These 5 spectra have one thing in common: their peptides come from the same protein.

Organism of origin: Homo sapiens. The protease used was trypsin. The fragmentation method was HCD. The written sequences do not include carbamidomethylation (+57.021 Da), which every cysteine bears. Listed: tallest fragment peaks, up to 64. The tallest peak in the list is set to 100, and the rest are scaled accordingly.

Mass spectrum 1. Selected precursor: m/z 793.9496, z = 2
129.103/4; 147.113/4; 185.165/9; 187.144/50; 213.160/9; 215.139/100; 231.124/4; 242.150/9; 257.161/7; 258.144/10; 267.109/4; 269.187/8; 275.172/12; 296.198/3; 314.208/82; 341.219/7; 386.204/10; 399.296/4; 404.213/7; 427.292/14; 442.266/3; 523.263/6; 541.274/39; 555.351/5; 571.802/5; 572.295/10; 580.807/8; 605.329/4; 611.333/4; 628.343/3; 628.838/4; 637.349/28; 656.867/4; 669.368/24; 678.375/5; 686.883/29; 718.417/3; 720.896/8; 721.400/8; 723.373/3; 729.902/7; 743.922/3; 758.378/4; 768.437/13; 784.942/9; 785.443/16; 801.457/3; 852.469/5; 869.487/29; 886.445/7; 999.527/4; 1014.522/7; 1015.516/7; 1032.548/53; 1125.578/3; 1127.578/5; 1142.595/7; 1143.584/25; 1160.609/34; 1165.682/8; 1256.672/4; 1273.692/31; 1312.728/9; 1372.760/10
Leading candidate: TLVIQYTVKHEQK
Est. probability: 0.99
Ions assigned: 129.103 (y1-H2O) | 147.113 (y1) | 185.165 (LV-CO internal) | 187.144 (a2) | 213.160 (LV internal) | 215.139 (b2) | 242.150 (IQ internal) | 257.161 (y2-H2O) | 258.144 (y2-NH3) | 267.109 (HE internal) | 275.172 (y2) | 296.198 (b3-H2O) | 314.208 (b3) | 341.219 (VIQ internal) | 386.204 (y3-H2O) | 399.296 (a4) | 404.213 (y3) | 427.292 (b4) | 523.263 (y4-H2O) | 541.274 (y4) | 555.351 (b5) | 571.802 (y9-H2O++) | 572.295 (y9-NH3++) | 580.807 (y9++) | 628.343 (y10-H2O++) | 628.838 (y10-NH3++) | 637.349 (y10++) | 656.867 (b11++) | 669.368 (y5) | 678.375 (y11-NH3++) | 686.883 (y11++) | 718.417 (b6) | 720.896 (b12++) | 721.400 (b12++ iso1) | 768.437 (y6) | 784.942 (precursor-H2O++) | 785.443 (precursor-NH3++) | 801.457 (b7-H2O) | 869.487 (y7) | 1015.516 (y8-NH3) | 1032.548 (y8) | 1142.595 (y9-H2O) | 1143.584 (y9-NH3) | 1160.609 (y9) | 1165.682 (b10-H2O) | 1256.672 (y10-NH3) | 1273.692 (y10) | 1312.728 (b11) | 1372.760 (y11)

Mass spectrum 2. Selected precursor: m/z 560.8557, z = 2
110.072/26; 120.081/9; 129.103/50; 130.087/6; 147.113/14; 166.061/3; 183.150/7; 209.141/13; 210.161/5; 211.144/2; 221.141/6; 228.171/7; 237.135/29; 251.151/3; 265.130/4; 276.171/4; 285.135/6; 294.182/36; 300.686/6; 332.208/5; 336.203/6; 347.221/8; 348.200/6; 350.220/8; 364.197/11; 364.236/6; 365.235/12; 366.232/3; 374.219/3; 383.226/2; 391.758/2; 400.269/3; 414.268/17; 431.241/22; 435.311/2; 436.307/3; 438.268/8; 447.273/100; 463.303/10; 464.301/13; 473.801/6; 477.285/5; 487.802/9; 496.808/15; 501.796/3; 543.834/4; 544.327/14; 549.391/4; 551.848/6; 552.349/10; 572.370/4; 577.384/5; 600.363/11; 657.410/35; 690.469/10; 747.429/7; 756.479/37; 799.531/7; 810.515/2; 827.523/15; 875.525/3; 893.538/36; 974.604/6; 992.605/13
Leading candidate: KVHVILHFK
Est. probability: 0.99
Ions assigned: 110.072 (immonium H) | 120.081 (immonium F) | 129.103 (y1-H2O) | 130.087 (y1-NH3) | 147.113 (y1) | 209.141 (VH-CO internal) | 210.161 (b2-H2O) | 211.144 (b2-NH3) | 228.171 (b2) | 237.135 (VH internal) | 251.151 (LH internal) | 276.171 (y2-H2O) | 285.135 (HF internal) | 294.182 (y2) | 336.203 (VHV internal) | 347.221 (b3-H2O) | 348.200 (b3-NH3) | 350.220 (HVI internal) | 364.236 (ILH internal) | 414.268 (b7++) | 431.241 (y3) | 436.307 (a4) | 447.273 (y7++) | 463.303 (HVIL internal) | 464.301 (b4) | 487.802 (b8++) | 496.808 (y8++) | 544.327 (y4) | 549.391 (a5) | 551.848 (precursor-H2O++) | 577.384 (b5) | 657.410 (y5) | 690.469 (b6) | 756.479 (y6) | 799.531 (a7) | 827.523 (b7) | 893.538 (y7) | 974.604 (b8) | 992.605 (y8)

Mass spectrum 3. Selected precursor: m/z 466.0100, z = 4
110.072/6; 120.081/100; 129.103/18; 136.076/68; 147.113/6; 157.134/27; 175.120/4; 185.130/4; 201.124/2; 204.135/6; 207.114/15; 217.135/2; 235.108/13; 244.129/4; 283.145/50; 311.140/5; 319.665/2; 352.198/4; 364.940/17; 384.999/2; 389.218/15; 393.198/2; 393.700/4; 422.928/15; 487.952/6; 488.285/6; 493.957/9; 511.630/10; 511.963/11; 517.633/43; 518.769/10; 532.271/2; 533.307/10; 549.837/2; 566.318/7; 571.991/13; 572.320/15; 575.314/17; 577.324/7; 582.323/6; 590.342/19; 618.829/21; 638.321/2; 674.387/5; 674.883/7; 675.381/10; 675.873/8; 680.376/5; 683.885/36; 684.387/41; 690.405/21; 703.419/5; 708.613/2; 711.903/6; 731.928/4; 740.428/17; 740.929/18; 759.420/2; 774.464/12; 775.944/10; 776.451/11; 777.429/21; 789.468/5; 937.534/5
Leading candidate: FYAISARFKPFSNKGK
Est. probability: 0.99
Ions assigned: 120.081 (immonium F) | 129.103 (y1-H2O) | 136.076 (immonium Y) | 147.113 (y1) | 157.134 (AI-CO internal) | 185.130 (AI internal) | 201.124 (IS internal) | 204.135 (y2) | 207.114 (YA-CO internal) | 235.108 (YA internal) | 283.145 (a2) | 311.140 (b2) | 389.218 (y7++) | 493.957 (y13+++) | 517.633 (y14+++) | 533.307 (y5) | 571.991 (y15+++) | 582.323 (b10-H2O++) | 674.883 (y12-H2O++) | 675.381 (y12-H2O++ iso1) | 680.376 (y6) | 683.885 (y12++) | 684.387 (y12++ iso1) | 740.428 (y13++) | 740.929 (y13++ iso1) | 759.420 (y7-H2O) | 775.944 (y14++) | 776.451 (y14++ iso1) | 777.429 (y7)

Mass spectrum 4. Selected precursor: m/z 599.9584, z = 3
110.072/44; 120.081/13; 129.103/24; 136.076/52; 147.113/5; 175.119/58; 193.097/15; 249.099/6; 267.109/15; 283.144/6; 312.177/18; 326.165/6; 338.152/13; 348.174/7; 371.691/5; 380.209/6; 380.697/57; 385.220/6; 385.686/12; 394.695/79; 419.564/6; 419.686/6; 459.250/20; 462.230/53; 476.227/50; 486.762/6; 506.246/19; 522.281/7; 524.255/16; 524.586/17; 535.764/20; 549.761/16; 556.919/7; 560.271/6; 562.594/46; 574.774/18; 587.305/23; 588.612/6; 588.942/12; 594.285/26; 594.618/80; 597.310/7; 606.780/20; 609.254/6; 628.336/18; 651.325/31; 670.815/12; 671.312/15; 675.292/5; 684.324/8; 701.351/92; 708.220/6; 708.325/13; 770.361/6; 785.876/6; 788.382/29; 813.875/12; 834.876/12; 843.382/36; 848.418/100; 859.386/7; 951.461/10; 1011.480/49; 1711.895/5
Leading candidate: INRHEHYFNQFHR
Est. probability: 0.90
Ions assigned: 110.072 (immonium H) | 120.081 (immonium F) | 136.076 (immonium Y) | 175.119 (y1) | 312.177 (y2) | 385.686 (b6-NH3++) | 459.250 (y3) | 506.246 (y7++) | 524.255 (y11+++) | 524.586 (y11+++ iso1) | 560.271 (RHEH internal) | 574.774 (y8++) | 587.305 (y4) | 594.285 (precursor-NH3+++) | 684.324 (y5-NH3) | 701.351 (y5) | 785.876 (y11++) | 848.418 (y6) | 1011.480 (y7)

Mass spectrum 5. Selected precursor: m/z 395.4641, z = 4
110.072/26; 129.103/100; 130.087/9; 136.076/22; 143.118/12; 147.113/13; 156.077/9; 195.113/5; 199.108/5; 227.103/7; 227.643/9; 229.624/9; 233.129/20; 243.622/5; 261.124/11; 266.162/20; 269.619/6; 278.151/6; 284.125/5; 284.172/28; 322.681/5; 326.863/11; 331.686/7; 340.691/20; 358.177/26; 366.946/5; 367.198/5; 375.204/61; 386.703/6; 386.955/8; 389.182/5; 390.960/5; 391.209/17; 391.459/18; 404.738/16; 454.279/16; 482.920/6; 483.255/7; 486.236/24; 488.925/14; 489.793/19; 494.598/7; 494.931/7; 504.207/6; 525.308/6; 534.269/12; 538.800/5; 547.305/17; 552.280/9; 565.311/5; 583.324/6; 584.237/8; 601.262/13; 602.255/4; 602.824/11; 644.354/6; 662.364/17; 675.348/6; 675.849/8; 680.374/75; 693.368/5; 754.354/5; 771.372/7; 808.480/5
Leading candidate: PPYQDGLKPEGIHK
Est. probability: 0.99
Ions assigned: 110.072 (immonium H) | 129.103 (y1-H2O) | 130.087 (y1-NH3) | 136.076 (immonium Y) | 147.113 (y1) | 195.113 (b2) | 199.108 (PE-CO internal) | 227.103 (PE internal) | 227.643 (y4++) | 233.129 (PY-CO internal) | 261.124 (PY internal) | 266.162 (y2-H2O) | 284.125 (PEG internal) | 284.172 (y2) | 326.863 (y9+++) | 331.686 (y6-H2O++) | 340.691 (y6++) | 358.177 (b3) | 389.182 (PYQ internal) | 390.960 (precursor-H2O++++) | 391.209 (precursor-NH3++++) | 391.459 (precursor-NH3++++ iso1) | 404.738 (y7++) | 454.279 (y4) | 486.236 (b4) | 489.793 (y9++) | 494.598 (y13+++) | 494.931 (y13+++ iso1) | 504.207 (PYQD internal) | 534.269 (PEGIH internal) | 547.305 (y10++) | 565.311 (y5-H2O) | 583.324 (y5) | 584.237 (b5-NH3) | 601.262 (b5) | 602.824 (y11-NH3++) | 662.364 (y6-H2O) | 680.374 (y6) | 771.372 (b7)

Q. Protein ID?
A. Calreticulin-3 (CALR3, Q96L12).

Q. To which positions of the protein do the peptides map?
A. FYAISARFKPFSNKGK (74-89), TLVIQYTVKHEQK (90-102), KVHVILHFK (143-151), PPYQDGLKPEGIHK (259-272), INRHEHYFNQFHR (368-380).

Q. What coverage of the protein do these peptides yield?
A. They cover 17% of the protein, 65 of its 384 residues.